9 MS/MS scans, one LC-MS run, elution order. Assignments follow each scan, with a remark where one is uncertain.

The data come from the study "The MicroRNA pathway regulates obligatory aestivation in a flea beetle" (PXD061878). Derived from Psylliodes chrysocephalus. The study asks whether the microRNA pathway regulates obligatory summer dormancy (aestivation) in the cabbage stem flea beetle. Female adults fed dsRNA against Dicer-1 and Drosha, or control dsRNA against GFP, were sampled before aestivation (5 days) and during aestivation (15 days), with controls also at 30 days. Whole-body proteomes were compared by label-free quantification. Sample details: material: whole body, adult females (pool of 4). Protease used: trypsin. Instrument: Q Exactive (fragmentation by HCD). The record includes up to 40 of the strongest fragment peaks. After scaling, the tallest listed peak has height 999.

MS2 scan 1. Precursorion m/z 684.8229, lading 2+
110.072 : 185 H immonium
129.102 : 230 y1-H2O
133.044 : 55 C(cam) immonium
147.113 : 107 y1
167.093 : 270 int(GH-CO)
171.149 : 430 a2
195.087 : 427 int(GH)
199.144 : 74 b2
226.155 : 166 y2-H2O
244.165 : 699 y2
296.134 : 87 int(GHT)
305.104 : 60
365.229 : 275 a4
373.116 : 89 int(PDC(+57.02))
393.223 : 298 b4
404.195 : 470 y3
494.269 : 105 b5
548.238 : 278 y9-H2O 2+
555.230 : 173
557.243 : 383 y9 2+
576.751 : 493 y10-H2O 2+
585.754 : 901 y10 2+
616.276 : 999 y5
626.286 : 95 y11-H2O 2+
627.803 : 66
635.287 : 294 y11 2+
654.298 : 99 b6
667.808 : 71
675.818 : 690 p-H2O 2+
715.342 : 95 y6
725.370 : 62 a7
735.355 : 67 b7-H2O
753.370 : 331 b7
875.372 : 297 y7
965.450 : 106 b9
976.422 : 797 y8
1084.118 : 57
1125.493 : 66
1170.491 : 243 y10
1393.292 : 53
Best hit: VVGHTC(+57.02)VPDC(+57.02)PK
P(correct): 0.99
Also possible: -
Mods: carbamidomethylation on C6 and carbamidomethylation on C10; Observed mass: 1367.631 Da

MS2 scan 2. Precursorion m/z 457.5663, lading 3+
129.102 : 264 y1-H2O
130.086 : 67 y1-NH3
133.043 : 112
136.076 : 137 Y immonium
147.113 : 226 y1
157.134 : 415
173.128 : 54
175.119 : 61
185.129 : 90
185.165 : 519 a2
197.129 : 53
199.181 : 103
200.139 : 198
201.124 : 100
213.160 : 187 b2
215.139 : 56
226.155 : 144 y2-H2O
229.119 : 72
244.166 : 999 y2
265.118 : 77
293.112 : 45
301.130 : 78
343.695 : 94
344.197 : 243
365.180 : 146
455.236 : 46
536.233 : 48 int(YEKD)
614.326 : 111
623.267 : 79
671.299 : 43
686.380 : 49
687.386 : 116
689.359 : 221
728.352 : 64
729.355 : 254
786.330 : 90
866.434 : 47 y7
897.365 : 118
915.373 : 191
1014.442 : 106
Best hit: IVEYSYEKDPK
P(correct): 0.90
Also possible: -
Mods: none; Observed mass: 1369.677 Da

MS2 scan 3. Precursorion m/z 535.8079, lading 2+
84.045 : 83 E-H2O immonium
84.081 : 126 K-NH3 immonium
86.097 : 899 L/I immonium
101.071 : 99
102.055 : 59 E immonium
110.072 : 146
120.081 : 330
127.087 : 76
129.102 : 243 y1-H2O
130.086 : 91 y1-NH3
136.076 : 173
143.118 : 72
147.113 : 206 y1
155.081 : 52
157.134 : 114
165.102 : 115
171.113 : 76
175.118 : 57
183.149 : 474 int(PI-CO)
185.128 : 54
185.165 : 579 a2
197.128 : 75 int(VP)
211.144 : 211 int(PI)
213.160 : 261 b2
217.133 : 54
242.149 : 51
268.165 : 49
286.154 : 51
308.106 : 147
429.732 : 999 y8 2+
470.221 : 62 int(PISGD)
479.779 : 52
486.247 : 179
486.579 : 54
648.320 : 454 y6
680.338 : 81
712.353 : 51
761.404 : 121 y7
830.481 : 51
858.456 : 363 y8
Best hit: IVPISGDIEK
P(correct): 0.85
Also possible: -
Mods: none; Observed mass: 1069.601 Da

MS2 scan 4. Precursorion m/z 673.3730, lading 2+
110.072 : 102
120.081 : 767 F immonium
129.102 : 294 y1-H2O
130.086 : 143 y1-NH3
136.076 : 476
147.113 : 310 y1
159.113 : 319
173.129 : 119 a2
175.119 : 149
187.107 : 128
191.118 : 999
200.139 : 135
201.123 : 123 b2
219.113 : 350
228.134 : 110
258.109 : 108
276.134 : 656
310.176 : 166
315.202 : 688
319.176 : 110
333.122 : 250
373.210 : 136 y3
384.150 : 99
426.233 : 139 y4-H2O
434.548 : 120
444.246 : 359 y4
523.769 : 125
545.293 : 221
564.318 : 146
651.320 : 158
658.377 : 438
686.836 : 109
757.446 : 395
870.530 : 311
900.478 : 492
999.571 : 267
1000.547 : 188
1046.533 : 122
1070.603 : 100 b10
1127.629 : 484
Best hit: ISELNVVFAPEK
P(correct): 0.70
Also possible: -
Observed mass: 1344.731 Da

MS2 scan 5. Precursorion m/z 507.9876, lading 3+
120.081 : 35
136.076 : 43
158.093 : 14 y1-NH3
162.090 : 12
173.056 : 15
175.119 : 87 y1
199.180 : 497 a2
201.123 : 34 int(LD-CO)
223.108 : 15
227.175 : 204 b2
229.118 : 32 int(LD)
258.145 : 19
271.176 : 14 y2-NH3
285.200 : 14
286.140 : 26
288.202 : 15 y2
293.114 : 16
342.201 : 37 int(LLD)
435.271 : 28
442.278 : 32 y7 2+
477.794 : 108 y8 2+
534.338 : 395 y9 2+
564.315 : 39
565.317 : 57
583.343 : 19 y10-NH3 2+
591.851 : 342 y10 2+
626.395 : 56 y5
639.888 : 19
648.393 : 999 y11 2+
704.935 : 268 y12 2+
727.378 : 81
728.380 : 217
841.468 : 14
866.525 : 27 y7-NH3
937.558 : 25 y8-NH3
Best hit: LLLDIATRPLQLR
P(correct): 0.99
Also possible: -
Mods: none; Observed mass: 1520.941 Da
Further peaks fit a co-eluting peptide: DGIYEFLR, charge 2, m/z 506.76; its peaks: b2 173.06, b3 286.14, y3 435.27, y4 564.32, y5 727.38

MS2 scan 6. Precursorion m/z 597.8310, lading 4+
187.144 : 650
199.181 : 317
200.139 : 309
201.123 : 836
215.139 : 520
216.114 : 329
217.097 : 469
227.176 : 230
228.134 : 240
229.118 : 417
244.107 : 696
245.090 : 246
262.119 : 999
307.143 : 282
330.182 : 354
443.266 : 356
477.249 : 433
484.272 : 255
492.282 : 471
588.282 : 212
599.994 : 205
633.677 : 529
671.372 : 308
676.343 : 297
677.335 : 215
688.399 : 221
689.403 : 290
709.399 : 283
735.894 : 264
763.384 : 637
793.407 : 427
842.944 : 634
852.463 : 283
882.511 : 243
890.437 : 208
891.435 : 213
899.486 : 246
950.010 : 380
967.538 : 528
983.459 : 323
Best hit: no reliable match
Observed mass: 2387.295 Da

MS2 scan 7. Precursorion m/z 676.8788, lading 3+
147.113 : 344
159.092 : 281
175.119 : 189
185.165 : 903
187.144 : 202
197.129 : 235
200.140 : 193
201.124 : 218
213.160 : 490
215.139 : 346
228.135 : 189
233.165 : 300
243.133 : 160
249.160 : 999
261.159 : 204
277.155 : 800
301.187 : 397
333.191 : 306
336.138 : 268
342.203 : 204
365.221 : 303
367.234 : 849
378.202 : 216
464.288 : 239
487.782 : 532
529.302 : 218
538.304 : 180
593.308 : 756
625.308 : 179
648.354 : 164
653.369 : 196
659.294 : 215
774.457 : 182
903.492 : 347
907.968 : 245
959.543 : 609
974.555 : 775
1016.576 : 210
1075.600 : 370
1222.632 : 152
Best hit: no reliable match
Observed mass: 2027.615 Da

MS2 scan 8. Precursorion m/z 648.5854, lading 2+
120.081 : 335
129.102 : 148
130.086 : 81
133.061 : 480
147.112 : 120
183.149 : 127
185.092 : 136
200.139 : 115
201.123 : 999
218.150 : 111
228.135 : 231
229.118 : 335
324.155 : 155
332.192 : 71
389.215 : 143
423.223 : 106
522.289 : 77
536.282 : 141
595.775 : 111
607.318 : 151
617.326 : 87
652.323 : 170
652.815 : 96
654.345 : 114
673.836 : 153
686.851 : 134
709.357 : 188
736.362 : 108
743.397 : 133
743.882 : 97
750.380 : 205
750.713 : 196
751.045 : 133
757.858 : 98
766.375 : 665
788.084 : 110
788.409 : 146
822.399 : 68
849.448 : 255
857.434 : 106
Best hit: not identified
Observed mass: 1295.156 Da

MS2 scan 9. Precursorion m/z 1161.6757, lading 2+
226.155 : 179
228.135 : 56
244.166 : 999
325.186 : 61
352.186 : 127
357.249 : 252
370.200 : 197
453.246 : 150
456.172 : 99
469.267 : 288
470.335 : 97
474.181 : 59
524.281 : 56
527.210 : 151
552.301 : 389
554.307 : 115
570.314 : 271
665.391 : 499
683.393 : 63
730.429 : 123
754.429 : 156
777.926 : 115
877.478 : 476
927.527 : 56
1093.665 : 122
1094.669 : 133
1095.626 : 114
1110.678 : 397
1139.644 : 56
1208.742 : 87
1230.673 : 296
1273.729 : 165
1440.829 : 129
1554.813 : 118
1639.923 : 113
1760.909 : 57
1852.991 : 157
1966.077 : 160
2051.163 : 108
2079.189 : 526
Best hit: no confident match
Observed mass: 2321.337 Da